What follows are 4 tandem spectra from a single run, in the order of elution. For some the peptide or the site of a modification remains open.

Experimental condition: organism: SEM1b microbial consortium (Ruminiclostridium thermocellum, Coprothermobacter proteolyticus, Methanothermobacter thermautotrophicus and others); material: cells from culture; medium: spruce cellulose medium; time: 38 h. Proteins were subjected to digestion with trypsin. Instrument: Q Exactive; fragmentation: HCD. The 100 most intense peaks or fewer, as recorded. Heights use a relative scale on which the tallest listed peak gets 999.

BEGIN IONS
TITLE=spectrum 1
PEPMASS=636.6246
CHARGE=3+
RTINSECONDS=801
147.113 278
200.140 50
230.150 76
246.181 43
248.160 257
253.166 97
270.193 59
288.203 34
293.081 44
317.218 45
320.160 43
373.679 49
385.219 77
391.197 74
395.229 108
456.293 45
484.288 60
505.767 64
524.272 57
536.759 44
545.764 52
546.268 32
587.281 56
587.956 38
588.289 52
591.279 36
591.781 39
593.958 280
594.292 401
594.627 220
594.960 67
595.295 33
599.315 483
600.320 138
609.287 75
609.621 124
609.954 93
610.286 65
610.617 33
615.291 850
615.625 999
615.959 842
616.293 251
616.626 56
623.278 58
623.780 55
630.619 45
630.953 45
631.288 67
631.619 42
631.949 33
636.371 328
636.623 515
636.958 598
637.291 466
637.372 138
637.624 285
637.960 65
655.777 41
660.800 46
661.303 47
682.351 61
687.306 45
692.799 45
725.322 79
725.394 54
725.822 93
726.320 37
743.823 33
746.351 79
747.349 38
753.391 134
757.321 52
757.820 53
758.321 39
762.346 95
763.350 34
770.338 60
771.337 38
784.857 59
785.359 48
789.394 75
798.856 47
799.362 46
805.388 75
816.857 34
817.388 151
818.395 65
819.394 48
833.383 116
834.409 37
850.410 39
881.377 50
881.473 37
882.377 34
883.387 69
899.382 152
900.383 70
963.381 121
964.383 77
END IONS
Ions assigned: 147.113 -> y1 +K | 248.160 -> y2 +T | 963.381 -> y7 | 270.193 -> b2 +IR | 385.219 -> b3 +D | 484.288 -> b4 +V | 599.315 -> b5 +D | 746.351 -> b6 +M[Oxidation] | 373.679 -> b6^2+ | 817.388 -> b7 +A | 881.377 -> b14^2+ | 230.150 -> y2-H2O | 253.166 -> b2-NH3 | 682.351 -> b6-CH4SO | 753.391 -> b7-CH4SO | 456.293 -> a4 | 789.394 -> a7 | 615.291 -> precursor-CH4SO^3+ | 630.619 -> precursor-H2O^3+ | 636.623 -> precursor^3+ | 600.320 -> b5 isotope | 615.625 -> precursor-CH4SO^3+ isotope | 615.959 -> precursor-CH4SO^3+ 2nd isotope | 616.293 -> precursor-CH4SO^3+ 3rd isotope | 630.953 -> precursor-H2O^3+ isotope | 631.288 -> precursor-H2O^3+ 2nd isotope | 631.619 -> precursor-H2O^3+ 3rd isotope | 636.958 -> precursor^3+ isotope | 637.291 -> precursor^3+ 2nd isotope | 637.624 -> precursor^3+ 3rd isotope | 747.349 -> b6 isotope | 818.395 -> b7 isotope | 819.394 -> b7 2nd isotope | 964.383 -> y7 isotope
Ranked matches:
1. IRDVDM[Oxidation]AKEMM[Dioxidation]EYTK, probability 0.50
2. IRDVDM[Oxidation]AKEM[Dioxidation]MEYTK, probability 0.35
These differ only in where the modification sits.
Species: Thermoclostridium stercorarium

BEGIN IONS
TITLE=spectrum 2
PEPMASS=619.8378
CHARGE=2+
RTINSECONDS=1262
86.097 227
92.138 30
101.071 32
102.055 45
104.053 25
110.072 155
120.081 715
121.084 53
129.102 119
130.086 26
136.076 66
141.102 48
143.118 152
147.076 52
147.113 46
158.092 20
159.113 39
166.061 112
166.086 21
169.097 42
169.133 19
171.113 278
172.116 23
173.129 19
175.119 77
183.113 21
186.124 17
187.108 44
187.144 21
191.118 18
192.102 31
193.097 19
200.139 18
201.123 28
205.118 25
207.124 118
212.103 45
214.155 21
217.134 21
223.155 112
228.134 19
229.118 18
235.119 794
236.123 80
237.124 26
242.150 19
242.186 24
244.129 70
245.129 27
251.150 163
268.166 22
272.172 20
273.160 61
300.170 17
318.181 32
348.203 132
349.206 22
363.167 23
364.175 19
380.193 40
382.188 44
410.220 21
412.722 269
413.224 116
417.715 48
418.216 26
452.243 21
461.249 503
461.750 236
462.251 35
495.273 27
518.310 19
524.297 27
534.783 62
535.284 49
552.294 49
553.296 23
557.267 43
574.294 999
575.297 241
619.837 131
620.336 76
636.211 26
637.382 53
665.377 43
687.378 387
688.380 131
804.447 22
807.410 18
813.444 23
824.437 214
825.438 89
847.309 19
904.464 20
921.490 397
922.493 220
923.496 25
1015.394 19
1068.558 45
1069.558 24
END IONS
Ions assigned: 175.119 -> y1 +R | 574.294 -> y5 | 687.378 -> y6 +L | 824.437 -> y7 +H | 412.722 -> y7^2+ | 921.490 -> y8 +P | 461.249 -> y8^2+ | 1068.558 -> y9 +F | 534.783 -> y9^2+ | 171.113 -> b2 +VA | 318.181 -> b3 +F | 552.294 -> b5 +PH | 665.377 -> b6 +L | 158.092 -> y1-NH3 | 557.267 -> y5-NH3 | 807.410 -> y7-NH3 | 904.464 -> y8-NH3 | 452.243 -> y8-H2O^2+ | 300.170 -> b3-H2O | 143.118 -> a2 | 524.297 -> a5 | 637.382 -> a6 | 619.837 -> precursor^2+ | 207.124 -> int(PH-CO) | 217.134 -> int(FP-CO) | 223.155 -> int(HL-CO) | 235.119 -> int(PH) | 245.129 -> int(FP) | 251.150 -> int(HL) | 348.203 -> int(PHL) | 382.188 -> int(FPH) | 495.273 -> int(FPHL) | 86.097 -> imm L/I | 110.072 -> imm H | 120.081 -> imm F | 121.084 -> imm F isotope | 172.116 -> b2 isotope | 236.123 -> int(PH) isotope | 237.124 -> int(PH) 2nd isotope | 349.206 -> int(PHL) isotope | 413.224 -> y7^2+ isotope | 461.750 -> y8^2+ isotope | 462.251 -> y8^2+ 2nd isotope | 535.284 -> y9^2+ isotope | 553.296 -> b5 isotope | 575.297 -> y5 isotope | 620.336 -> precursor^2+ isotope | 688.380 -> y6 isotope | 825.438 -> y7 isotope | 922.493 -> y8 isotope | 923.496 -> y8 2nd isotope | 1069.558 -> y9 isotope
Ranked matches:
1. VAFPHLPSNTR, probability 0.99
Species: Acetivibrio thermocellus

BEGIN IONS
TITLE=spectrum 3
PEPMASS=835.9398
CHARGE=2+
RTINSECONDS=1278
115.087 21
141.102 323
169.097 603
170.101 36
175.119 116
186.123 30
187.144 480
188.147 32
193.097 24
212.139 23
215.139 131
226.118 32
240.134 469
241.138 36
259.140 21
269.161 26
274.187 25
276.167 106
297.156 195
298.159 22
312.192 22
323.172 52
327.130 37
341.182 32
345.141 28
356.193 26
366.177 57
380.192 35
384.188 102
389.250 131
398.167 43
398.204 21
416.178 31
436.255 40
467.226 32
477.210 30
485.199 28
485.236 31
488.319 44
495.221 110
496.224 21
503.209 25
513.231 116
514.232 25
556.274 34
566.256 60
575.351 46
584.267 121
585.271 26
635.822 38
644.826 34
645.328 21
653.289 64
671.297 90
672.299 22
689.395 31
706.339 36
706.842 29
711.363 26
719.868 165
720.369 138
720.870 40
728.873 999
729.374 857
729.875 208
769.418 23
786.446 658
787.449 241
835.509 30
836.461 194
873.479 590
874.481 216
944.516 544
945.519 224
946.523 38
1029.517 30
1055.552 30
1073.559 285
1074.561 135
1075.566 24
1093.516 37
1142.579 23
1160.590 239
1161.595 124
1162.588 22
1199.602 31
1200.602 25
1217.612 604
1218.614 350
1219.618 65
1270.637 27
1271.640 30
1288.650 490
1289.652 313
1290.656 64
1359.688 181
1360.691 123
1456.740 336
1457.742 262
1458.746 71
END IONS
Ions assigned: 175.119 -> y1 +R | 276.167 -> y2 +T | 389.250 -> y3 +I | 488.319 -> y4 +V | 575.351 -> y5 +S | 689.395 -> y6 +N | 786.446 -> y7 +P | 873.479 -> y8 +S | 944.516 -> y9 +A | 1073.559 -> y10 +E | 1160.590 -> y11 +S | 1217.612 -> y12 +G | 1288.650 -> y13 +A | 644.826 -> y13^2+ | 1359.688 -> y14 +A | 1456.740 -> y15 +P | 728.873 -> y15^2+ | 215.139 -> b2 +TI | 312.192 -> b3 +P | 259.140 -> y2-NH3 | 769.418 -> y7-NH3 | 1055.552 -> y10-H2O | 1142.579 -> y11-H2O | 1199.602 -> y12-H2O | 1270.637 -> y13-H2O | 635.822 -> y13-H2O^2+ | 719.868 -> y15-H2O^2+ | 436.255 -> b5-H2O | 187.144 -> a2 | 141.102 -> int(PA-CO) | 169.097 -> int(PA) | 240.134 -> int(PAA) | 297.156 -> int(PAAG) | 345.141 -> int(AGSE) | 384.188 -> int(PAAGS) | 398.204 -> int(PNSV) | 513.231 -> int(PAAGSE) | 170.101 -> int(PA) isotope | 188.147 -> a2 isotope | 241.138 -> int(PAA) isotope | 298.159 -> int(PAAG) isotope | 514.232 -> int(PAAGSE) isotope | 645.328 -> y13^2+ isotope | 720.369 -> y15-H2O^2+ isotope | 720.870 -> y15-H2O^2+ 2nd isotope | 729.374 -> y15^2+ isotope | 729.875 -> y15^2+ 2nd isotope | 787.449 -> y7 isotope | 874.481 -> y8 isotope | 945.519 -> y9 isotope | 946.523 -> y9 2nd isotope | 1074.561 -> y10 isotope | 1075.566 -> y10 2nd isotope | 1161.595 -> y11 isotope | 1162.588 -> y11 2nd isotope | 1200.602 -> y12-H2O isotope | 1218.614 -> y12 isotope | 1219.618 -> y12 2nd isotope | 1271.640 -> y13-H2O isotope | 1289.652 -> y13 isotope | 1290.656 -> y13 2nd isotope | 1360.691 -> y14 isotope | 1457.742 -> y15 isotope | 1458.746 -> y15 2nd isotope
Ranked matches:
1. TIPAAGSEASPNSVITR, probability 0.99
Species: Acetivibrio thermocellus

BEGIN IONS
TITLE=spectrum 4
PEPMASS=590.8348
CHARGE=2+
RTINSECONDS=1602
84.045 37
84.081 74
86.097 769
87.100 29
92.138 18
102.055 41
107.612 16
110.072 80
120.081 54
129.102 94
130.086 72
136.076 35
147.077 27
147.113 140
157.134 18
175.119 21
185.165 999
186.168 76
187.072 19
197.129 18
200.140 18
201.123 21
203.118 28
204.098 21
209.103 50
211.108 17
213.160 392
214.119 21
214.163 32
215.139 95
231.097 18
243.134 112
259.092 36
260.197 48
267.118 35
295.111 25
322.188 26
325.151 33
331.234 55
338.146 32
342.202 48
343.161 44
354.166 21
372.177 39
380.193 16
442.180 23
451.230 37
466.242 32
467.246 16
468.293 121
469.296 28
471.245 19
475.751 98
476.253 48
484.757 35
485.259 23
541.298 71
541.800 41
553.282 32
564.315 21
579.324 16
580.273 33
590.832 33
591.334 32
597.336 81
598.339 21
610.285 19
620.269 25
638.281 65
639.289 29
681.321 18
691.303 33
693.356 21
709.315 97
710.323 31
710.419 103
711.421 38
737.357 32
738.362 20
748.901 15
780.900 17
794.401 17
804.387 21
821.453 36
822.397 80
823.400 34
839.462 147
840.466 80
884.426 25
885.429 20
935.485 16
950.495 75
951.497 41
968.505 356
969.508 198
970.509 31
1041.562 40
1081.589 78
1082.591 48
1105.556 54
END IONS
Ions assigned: 147.113 -> y1 +K | 260.197 -> y2 +L | 331.234 -> y3 +A | 468.293 -> y4 +H | 597.336 -> y5 +E | 710.419 -> y6 +L | 839.462 -> y7 +E | 968.505 -> y8 +E | 484.757 -> y8^2+ | 1081.589 -> y9 +L | 541.298 -> y9^2+ | 213.160 -> b2 +VL | 342.202 -> b3 +E | 471.245 -> b4 +E | 129.102 -> y1-H2O | 130.086 -> y1-NH3 | 579.324 -> y5-H2O | 821.453 -> y7-H2O | 950.495 -> y8-H2O | 475.751 -> y8-H2O^2+ | 185.165 -> a2 | 590.832 -> precursor^2+ | 209.103 -> int(HA) | 215.139 -> int(LE-CO) | 231.097 -> int(EE-CO) | 243.134 -> int(LE) | 259.092 -> int(EE) | 322.188 -> int(HAL) | 338.146 -> int(EHA) | 354.166 -> int(LEE-H2O) | 372.177 -> int(LEE) | 380.193 -> int(LEH) | 451.230 -> int(LEHA) | 485.259 -> int(LEEL) | 84.045 -> imm E-H2O | 84.081 -> imm K-NH3 | 86.097 -> imm L/I | 102.055 -> imm E | 110.072 -> imm H | 87.100 -> imm L/I isotope | 186.168 -> a2 isotope | 214.163 -> b2 isotope | 469.296 -> y4 isotope | 476.253 -> y8-H2O^2+ isotope | 541.800 -> y9^2+ isotope | 591.334 -> precursor^2+ isotope | 598.339 -> y5 isotope | 711.421 -> y6 isotope | 840.466 -> y7 isotope | 951.497 -> y8-H2O isotope | 969.508 -> y8 isotope | 970.509 -> y8 2nd isotope | 1082.591 -> y9 isotope
Ranked matches:
1. VLEELEHALK, probability 0.99
Species: Acetivibrio thermocellus